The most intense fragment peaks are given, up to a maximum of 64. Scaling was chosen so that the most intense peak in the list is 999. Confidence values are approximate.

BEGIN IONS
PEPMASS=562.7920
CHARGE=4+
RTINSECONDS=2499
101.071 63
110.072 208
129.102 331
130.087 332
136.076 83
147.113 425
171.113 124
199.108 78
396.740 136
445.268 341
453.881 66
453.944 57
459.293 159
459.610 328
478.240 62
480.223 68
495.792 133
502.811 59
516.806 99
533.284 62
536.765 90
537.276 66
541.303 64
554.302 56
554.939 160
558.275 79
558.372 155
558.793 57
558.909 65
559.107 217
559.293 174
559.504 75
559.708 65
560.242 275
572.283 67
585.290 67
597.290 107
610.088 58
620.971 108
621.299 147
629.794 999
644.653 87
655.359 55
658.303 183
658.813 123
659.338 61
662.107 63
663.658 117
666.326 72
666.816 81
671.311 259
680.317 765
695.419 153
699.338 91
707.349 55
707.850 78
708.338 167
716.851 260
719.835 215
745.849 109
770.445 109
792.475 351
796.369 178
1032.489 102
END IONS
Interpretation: RGGSSDDRQIADTPPHVAAGLK, high
Formula: C93H154N32O33; Precursor mass error: +1.5 ppm; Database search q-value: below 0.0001; From protein: Splicing factor 45 (Rbm17, Q8JZX4); Protein positions: 59-80
Annotation: y1 (147.11), y5 (459.29), y7 (695.42), y8 (792.48), y8^2 (396.74), y9^2 (445.27), y10^2 (495.79), b6 (560.24), b9^2 (480.22), b10^2 (536.77), b11^2 (572.28), b12^2 (629.79), b13^2 (680.32), b13^3 (453.88), b17^3 (597.29), b18^3 (620.97), b19^3 (644.65), b20^3 (663.66), y1-18 (129.10), y1-17 (130.09), b13-18^2 (671.31), b14-18^2 (719.84), int VA (171.11), int TP (199.11), int PHVAAG (533.28), immonium Q (101.07), immonium H (110.07)

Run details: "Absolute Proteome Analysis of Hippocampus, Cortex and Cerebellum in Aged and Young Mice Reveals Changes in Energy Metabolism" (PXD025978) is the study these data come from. The sample was obtained from Mus musculus. Experimental condition: strain: C57BL/10J; extract: SDS lysate, MED FASP LysC and trypsin digest. Digest: trypsin. Fragmentation by HCD; spectra measured on Q Exactive HF.